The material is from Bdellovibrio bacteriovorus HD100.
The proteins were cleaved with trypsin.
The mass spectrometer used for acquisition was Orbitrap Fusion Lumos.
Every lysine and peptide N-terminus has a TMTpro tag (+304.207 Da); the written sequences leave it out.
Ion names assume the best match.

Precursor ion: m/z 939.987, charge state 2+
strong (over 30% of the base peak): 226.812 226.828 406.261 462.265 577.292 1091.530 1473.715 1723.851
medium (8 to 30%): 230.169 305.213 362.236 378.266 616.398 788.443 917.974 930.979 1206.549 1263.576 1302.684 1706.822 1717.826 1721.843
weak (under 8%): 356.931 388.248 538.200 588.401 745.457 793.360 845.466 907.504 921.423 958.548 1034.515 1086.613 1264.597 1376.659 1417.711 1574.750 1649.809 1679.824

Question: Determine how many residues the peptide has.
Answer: Residues: 15.

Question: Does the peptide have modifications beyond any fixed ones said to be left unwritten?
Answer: No reportable modification.

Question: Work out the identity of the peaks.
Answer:
305.213 whole tag
378.266 a1
406.261 b1
462.265 y4
577.292 y5
588.401 a3
616.398 b3
788.443 b5
793.360 y7
845.466 b6
921.423 y8
930.979 p-18^2
958.548 b7
1034.515 y9
1086.613 b8
1091.530 y10
1206.549 y11
1263.576 y12
1302.684 b10
1376.659 y13
1417.711 b11
1473.715 y14
1574.750 b13-17

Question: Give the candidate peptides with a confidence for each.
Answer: TPIGDGLQTDDSSIR
Match probability: 0.99
Close rivals: none

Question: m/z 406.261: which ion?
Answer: That's b1 at m/z 406.261, in other words the first residue (T), charge 1+.

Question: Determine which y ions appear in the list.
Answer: y4, y5, y7, y8, y9, y10, y11, y12, y13 and y14.

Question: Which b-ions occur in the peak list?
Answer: b1, b3, b5, b6, b7, b8, b10 and b11.

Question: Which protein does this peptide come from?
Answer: Outer membrane protein beta-barrel domain-containing protein (Bd0756, Q6MPT5), residues 169 to 183.